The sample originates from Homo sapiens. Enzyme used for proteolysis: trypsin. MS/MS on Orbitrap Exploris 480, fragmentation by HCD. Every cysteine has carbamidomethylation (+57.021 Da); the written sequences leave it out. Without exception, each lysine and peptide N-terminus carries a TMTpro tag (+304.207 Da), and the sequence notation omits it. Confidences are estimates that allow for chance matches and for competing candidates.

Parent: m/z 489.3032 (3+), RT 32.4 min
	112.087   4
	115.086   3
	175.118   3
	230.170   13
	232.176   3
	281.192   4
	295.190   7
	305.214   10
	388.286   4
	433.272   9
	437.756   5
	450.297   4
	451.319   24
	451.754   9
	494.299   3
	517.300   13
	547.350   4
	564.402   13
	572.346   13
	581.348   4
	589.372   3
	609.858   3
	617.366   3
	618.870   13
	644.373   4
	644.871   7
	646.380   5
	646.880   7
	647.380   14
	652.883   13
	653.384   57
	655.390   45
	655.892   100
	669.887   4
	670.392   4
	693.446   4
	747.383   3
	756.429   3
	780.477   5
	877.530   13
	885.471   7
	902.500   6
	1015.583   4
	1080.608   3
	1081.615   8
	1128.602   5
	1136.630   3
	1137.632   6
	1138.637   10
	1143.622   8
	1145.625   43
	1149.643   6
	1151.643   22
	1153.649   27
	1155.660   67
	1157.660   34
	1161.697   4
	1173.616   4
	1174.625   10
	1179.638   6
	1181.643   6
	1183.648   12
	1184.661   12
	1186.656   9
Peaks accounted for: 451.319 [y1], 564.402 [y2], 693.446 [y3], 780.477 [y4], 877.530 [y5], 433.272 [b1], 589.372 [b2], 295.190 [b2(2+)], 902.500 [b5], 451.754 [b5(2+)], 1015.583 [b6], 572.346 [b2-17], 756.429 [b4-17], 885.471 [b5-17], 112.087 [Imm-R-17], 305.214 [intact tag]
Shortlist:
- QRPSEIK - 0.99
Explained intensity: 17%
Backbone bonds with an ion: 6 of 6
Protein match: Keratin, type I cytoskeletal 16 (KRT16, P08779)
Protein positions: 156-162
Species: Homo sapiens
Precursor neutral mass: 1464.888 Da
Order not fixed by the main ion series: none